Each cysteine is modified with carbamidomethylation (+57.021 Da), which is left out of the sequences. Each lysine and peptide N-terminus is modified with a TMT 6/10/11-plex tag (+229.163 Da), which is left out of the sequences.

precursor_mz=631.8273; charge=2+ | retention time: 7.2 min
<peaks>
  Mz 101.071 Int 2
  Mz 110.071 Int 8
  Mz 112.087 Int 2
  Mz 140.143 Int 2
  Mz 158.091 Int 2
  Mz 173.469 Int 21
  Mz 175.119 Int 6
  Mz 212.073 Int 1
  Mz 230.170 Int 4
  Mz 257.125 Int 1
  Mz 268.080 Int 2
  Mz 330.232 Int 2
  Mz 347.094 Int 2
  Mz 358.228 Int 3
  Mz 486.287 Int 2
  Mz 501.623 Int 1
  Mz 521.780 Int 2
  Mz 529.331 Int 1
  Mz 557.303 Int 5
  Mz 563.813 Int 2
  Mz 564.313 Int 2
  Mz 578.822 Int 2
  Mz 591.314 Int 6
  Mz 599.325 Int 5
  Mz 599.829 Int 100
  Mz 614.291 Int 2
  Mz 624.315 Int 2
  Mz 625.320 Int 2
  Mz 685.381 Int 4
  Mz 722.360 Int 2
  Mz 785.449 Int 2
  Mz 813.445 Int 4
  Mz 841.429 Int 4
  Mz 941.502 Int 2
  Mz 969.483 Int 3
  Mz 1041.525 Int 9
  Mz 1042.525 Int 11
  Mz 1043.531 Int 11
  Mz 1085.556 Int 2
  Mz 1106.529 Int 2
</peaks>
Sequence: QQAQQQM[Oxidation]R
Reliability: 0.90
Next best: none
Mods: oxidation on M7 | Chemical formula: C47[13C]4H88N17[15N]O17S | Calculated monoisotopic mass: 1261.6400 Da | Cleavages seen: 6 of 7 | From protein: Uncharacterized protein (CTHT_0054300, G0SBP4) | Location: 1049-1056 | Precursor neutral mass: 1261.640 Da | Order not shown by the fragments: A3-Q4
Peak annotations:
<peaks>
  Mz 101.071 Int 2 = imm(Q)
  Mz 110.071 Int 8 = ?
  Mz 112.087 Int 2 = imm(R-17)
  Mz 140.143 Int 2 = ?
  Mz 158.091 Int 2 = y1-17
  Mz 173.469 Int 21 = ?
  Mz 175.119 Int 6 = y1
  Mz 212.073 Int 1 = ?
  Mz 230.170 Int 4 = whole tag
  Mz 257.125 Int 1 = ?
  Mz 268.080 Int 2 = ?
  Mz 330.232 Int 2 = a1
  Mz 347.094 Int 2 = ?
  Mz 358.228 Int 3 = b1
  Mz 486.287 Int 2 = b2
  Mz 501.623 Int 1 = ?
  Mz 521.780 Int 2 = ?
  Mz 529.331 Int 1 = a3
  Mz 557.303 Int 5 = ?
  Mz 563.813 Int 2 = ?
  Mz 564.313 Int 2 = ?
  Mz 578.822 Int 2 = ?
  Mz 591.314 Int 6 = ?
  Mz 599.325 Int 5 = ?
  Mz 599.829 Int 100 = p-64(2+)
  Mz 614.291 Int 2 = ?
  Mz 624.315 Int 2 = ?
  Mz 625.320 Int 2 = ?
  Mz 685.381 Int 4 = b4
  Mz 722.360 Int 2 = ?
  Mz 785.449 Int 2 = a5
  Mz 813.445 Int 4 = b5
  Mz 841.429 Int 4 = y7-64
  Mz 941.502 Int 2 = b6
  Mz 969.483 Int 3 = ?
  Mz 1041.525 Int 9 = ?
  Mz 1042.525 Int 11 = ?
  Mz 1043.531 Int 11 = ?
  Mz 1085.556 Int 2 = ?
  Mz 1106.529 Int 2 = ?
</peaks>

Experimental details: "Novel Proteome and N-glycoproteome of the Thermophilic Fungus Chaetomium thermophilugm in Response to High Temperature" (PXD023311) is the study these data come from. The sample analysed here came from Thermochaetoides thermophila. Cleaved with trypsin. Instrument used: Q Exactive Plus. Fragmentation used: HCD.